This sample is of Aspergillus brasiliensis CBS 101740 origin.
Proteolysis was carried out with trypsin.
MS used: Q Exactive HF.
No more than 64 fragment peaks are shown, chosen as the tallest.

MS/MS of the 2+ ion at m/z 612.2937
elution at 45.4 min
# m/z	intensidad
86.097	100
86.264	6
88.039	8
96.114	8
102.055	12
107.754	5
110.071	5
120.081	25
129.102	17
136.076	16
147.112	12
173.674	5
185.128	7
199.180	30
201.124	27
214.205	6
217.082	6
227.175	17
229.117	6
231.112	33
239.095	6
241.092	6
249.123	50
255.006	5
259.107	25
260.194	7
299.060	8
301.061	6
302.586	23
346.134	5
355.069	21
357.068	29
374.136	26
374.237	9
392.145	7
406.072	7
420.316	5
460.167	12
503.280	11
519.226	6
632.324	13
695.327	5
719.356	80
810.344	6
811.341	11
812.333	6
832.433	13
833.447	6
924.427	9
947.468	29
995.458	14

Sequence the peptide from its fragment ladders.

Since the precursor at m/z 612.2937 has charge 2+, its neutral mass is 1222.573 Da.

We read the y series from the C-terminus, starting from water plus a proton (19.018):
y1 147.112: +128.094 = K
y2 260.194: +113.082 = L/I
y3 374.237: +114.043 = N
y4 503.280: +129.043 = E
y5 632.324: +129.044 = E
y6 719.356: +87.032 = S
y7 832.433: +113.077 = L/I
y8 947.468: +115.035 = D
Gap from the last y ion to MH+: 276.11 = possibly E + F (order not shown)

Partial sequence: [276.11]DLSEENLK. L stands for leucine or isoleucine, which have the same mass.

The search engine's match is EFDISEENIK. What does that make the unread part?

276.11: EF, 276.111 by calculation
Peptide mass: 1222.572 Da (calculated).

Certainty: confident
Ions assigned: y1 at 147.112, y2 at 260.194, y3 at 374.237, y4 at 503.280, y5 at 632.324, y6 at 719.356, y7 at 832.433, y8 at 947.468, b3 at 392.145, y1-H2O at 129.102, b2-H2O at 259.107, b3-H2O at 374.136, a1 at 102.055, a2 at 249.123, internal-IS at 201.124, internal-SE at 217.082, internal-DI at 229.117, internal-SEEN at 460.167, immonium L/I at 86.097, immonium D at 88.039, immonium F at 120.081